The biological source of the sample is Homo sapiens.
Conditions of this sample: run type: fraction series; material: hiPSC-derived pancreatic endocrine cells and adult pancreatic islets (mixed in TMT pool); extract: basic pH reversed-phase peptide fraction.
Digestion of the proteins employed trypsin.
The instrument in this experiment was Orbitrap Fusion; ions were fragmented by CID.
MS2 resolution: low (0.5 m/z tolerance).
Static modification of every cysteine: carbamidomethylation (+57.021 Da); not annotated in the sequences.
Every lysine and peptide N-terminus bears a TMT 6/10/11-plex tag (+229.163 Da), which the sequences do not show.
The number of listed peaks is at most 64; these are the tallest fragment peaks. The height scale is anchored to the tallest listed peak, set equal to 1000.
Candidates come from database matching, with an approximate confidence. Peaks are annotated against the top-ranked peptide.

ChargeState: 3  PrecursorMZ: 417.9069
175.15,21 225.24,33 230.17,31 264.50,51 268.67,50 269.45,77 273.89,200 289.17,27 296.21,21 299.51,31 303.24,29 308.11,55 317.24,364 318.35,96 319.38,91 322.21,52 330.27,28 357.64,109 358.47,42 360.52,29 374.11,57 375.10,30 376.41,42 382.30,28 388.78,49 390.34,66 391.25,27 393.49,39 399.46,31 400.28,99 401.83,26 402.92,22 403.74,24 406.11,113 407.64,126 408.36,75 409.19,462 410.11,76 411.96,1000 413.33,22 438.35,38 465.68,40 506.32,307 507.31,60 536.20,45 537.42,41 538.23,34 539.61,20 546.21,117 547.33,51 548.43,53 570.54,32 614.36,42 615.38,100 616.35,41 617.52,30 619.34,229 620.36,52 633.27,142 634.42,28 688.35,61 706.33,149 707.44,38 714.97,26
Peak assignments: 175.15 -> y1 +R | 322.21 -> y2 +F | 409.19 -> y3 +S | 546.21 -> y4 +H | 273.89 -> y4(2+) | 633.27 -> y5 +S | 317.24 -> y5(2+) | 506.32 -> b2 +YL | 619.34 -> b3 +I | 706.33 -> b4 +S | 411.96 -> precursor-H2O(3+) | 410.11 -> y3 M+1 | 507.31 -> b2 M+1 | 547.33 -> y4 M+1 | 620.36 -> b3 M+1 | 634.42 -> y5 M+1 | 707.44 -> b4 M+1
Best hit: YLISHSFR - firm
Modified residues: only the fixed ones
Intensity explained: 59%
Bond coverage: 6 of 7
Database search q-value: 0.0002
Protein: NEDD4-binding protein 2 (N4BP2, Q86UW6)
Residues: 1749-1756
Protein's organism: Homo sapiens
Order not shown by the fragments: Y1-L2